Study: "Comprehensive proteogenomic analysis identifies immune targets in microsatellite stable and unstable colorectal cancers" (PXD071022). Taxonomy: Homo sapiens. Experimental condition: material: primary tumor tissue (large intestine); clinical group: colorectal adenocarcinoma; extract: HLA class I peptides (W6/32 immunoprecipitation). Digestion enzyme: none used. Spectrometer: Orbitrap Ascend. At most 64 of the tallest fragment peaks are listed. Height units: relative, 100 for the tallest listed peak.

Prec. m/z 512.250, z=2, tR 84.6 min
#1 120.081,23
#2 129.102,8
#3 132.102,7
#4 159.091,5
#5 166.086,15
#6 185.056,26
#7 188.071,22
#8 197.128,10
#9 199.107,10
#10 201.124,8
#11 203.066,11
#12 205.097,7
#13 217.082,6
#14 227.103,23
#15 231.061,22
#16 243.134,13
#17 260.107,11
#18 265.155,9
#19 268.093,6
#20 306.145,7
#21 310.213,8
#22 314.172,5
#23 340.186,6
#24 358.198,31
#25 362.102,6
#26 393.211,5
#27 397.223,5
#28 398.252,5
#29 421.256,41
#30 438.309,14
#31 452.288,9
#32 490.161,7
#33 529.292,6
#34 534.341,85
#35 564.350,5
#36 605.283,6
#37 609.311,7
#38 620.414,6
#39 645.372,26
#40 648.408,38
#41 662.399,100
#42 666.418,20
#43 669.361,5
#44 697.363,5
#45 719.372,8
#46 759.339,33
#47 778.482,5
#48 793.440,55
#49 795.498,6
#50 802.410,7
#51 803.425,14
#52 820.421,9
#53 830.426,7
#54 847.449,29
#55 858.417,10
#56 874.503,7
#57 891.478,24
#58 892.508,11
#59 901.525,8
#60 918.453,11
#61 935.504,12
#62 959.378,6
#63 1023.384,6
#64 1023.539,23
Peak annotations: y(5)+ (662.399), y(4)+ (534.341), y(6)+ (793.440), y(3)+ (421.256), b(6)+ (759.339), y(5)-NH3+ (645.372), immonium F (120.081), b(2)+ (231.061), y(1)+ (166.086), a(2)+ (203.066), internal MQ (260.107), b(7)+ (858.417), y(2)+ (265.155), a(7)+ (830.426), b(4)+ (490.161), b(3)+ (362.102), internal MQIR (529.292), y(6)++ (397.223), internal QIR (398.252)
Candidate: DDMQIRVF
Confidence: very high
Modified residues: none; Intensity explained: 48%; Bonds covered: 6 of 7; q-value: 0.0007; Source protein: Coatomer subunit beta' (COPB2, P35606); Species: Homo sapiens; Precursor neutral mass: 1022.485 Da